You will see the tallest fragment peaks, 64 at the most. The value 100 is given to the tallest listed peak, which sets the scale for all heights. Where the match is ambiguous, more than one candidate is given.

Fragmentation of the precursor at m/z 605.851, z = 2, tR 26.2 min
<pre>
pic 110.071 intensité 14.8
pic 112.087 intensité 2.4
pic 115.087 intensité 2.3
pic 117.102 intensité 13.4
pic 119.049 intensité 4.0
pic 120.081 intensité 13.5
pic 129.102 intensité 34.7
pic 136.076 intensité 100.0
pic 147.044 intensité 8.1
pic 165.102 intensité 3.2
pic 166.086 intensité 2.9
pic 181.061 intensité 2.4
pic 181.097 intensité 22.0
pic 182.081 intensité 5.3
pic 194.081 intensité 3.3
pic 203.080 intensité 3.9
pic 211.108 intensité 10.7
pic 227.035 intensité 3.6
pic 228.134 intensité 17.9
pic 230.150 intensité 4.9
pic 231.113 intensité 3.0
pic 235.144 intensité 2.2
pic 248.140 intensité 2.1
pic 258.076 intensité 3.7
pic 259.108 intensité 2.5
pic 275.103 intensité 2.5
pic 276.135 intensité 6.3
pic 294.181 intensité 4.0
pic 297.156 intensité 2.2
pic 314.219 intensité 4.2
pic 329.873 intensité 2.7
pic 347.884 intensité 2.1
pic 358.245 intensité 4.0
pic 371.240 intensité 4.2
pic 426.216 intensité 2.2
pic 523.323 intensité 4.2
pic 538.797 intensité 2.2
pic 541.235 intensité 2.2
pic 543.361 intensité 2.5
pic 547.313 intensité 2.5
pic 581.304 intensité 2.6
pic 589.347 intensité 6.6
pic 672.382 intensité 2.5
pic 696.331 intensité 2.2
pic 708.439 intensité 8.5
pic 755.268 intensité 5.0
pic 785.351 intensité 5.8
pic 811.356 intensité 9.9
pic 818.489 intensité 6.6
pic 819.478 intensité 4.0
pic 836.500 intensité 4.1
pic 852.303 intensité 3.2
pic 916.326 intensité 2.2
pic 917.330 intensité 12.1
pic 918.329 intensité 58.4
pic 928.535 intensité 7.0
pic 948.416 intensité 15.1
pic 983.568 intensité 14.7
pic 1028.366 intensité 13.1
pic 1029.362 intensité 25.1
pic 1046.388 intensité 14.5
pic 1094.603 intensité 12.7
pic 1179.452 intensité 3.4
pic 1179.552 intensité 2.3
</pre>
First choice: VQFQGKKTKF
Confidence in the match: 99%
Monoisotopic mass: 1209.6870 Da | Cleavages seen: 6 of 9 | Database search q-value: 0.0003 | Protein: Lupus La protein (SSB, P05455) | Position in protein: 355-364 | Observed mass: 1209.687 Da | Order not shown by the fragments: V1-Q2, G5-K6, K7-T8
Interpreted peaks: immonium F (120.081); y1 (166.086); b2-NH3 (211.108); b2 (228.134); y2 (294.181); y4 (523.323); y9-H2O^2+ (547.313); y6 (708.439); y7-H2O (818.489); y7-NH3 (819.478); y7 (836.500); y8 (983.568); y9-NH3 (1094.603)

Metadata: Derived from Homo sapiens. Protease treatment was omitted before the peptides were measured. The experiment used orbitrap as its mass spectrometer.